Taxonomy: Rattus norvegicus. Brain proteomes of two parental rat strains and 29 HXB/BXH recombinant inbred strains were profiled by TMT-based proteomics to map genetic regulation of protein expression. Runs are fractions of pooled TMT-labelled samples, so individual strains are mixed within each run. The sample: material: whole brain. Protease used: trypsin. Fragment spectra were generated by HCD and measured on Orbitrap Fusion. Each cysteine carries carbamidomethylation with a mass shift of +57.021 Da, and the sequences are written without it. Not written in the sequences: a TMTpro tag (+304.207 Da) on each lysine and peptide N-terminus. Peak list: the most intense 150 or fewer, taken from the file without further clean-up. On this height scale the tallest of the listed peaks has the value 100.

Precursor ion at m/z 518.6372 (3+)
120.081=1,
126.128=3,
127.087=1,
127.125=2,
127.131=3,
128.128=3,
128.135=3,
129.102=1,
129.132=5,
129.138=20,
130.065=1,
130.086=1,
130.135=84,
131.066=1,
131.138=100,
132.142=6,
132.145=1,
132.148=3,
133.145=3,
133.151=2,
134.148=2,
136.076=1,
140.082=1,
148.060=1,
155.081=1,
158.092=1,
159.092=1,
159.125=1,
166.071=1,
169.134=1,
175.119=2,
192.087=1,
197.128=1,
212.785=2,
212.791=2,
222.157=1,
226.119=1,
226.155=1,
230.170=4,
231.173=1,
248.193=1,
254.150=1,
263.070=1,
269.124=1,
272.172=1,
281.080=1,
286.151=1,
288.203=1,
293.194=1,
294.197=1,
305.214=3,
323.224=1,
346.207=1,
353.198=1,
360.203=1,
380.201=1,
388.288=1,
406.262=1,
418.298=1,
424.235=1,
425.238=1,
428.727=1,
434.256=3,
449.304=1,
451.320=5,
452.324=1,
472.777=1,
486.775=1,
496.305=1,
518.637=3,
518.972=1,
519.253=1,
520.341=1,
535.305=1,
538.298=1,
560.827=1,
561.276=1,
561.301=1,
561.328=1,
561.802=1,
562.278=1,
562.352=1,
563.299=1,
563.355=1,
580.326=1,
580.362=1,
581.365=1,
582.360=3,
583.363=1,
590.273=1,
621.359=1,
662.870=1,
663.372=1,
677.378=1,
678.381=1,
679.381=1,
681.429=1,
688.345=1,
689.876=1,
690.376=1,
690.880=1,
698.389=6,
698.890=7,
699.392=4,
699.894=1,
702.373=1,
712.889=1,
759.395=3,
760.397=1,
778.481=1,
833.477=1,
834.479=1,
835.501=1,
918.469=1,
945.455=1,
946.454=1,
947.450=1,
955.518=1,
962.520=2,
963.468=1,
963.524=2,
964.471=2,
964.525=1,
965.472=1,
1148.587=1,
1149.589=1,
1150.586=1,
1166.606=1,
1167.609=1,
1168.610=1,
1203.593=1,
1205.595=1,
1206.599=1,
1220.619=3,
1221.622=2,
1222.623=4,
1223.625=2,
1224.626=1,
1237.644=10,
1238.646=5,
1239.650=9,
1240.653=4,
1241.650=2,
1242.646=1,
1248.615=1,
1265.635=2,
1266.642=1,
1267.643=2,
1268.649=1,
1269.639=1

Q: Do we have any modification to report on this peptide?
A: No, none to report.

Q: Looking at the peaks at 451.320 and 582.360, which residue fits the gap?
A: Between the peaks lies a gap of 131.040, matching methionine (M), for which the residue mass is 131.040.

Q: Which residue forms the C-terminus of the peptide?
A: Lysine (K)

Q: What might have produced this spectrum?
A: EERGPVMK [confident]

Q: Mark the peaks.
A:
y1	451.32
y2	582.36
y3	681.43
y4	778.48
y5	835.50
y6^2	496.31
y7^2	560.83
b1	434.26
b2	563.30
b3^2	360.20
b6^2	486.78
b3-NH3	702.37
b4-NH3	759.40
b4-NH3^2	380.20
b5-NH3^2	428.73
b6-NH3	955.52
a1	406.26
a2	535.31
parent^3	518.64
internal-GPV	254.15
whole tag	305.21
reporter ion	126.13
reporter ion	127.13
reporter ion	127.13
reporter ion	128.13
reporter ion	128.14
reporter ion	129.13
reporter ion	129.14
reporter ion	130.14
reporter ion	131.14
reporter ion	132.14
reporter ion	132.15
reporter ion	132.15
reporter ion	133.15
reporter ion	133.15
reporter ion	134.15
y1 M+1	452.32
parent^3 M+1	518.97
y7^2 M+1	561.33
y2 M+1	583.36
b4-NH3 M+1	760.40